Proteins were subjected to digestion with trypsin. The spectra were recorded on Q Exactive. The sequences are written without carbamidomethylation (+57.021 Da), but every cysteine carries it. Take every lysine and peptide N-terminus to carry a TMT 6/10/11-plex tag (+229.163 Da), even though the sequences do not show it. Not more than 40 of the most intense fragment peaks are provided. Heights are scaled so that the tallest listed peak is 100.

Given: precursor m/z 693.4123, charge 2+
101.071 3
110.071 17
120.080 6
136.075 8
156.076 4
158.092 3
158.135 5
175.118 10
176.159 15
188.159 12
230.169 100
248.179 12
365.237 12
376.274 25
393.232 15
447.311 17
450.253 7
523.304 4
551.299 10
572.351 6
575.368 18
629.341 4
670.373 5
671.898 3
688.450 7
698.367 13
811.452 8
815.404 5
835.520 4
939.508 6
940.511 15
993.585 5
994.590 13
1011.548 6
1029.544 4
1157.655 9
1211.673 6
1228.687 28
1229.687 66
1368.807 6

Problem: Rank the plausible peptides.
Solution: {"YGTFIQAK": "99%"}

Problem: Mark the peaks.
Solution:
m/z 230.169: intact tag
m/z 376.274: y1
m/z 575.368: y3
m/z 447.311: y2
m/z 393.232: b1
m/z 698.367: b4
m/z 365.237: a1
m/z 551.299: b3
m/z 811.452: b5
m/z 136.075: Imm-Y
m/z 450.253: b2
m/z 688.450: y4
m/z 120.080: Imm-F
m/z 939.508: b6
m/z 670.373: a4
m/z 993.585: y7
m/z 523.304: a3
m/z 835.520: y5
m/z 101.071: Imm-Q

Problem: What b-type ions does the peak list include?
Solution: b1, b2, b3, b4, b5 and b6.

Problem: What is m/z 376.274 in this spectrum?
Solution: m/z 376.274 is assigned as y1, that is, the last residue (K), charge 1+.

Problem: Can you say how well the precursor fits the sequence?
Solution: The theoretical m/z is 693.4133, which gives an error of -1.4 ppm.

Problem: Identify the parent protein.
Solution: Ferroptosis suppressor protein 1 (NEMVEDRAFT_v1g162458, A7RTD8), residues 74 to 81.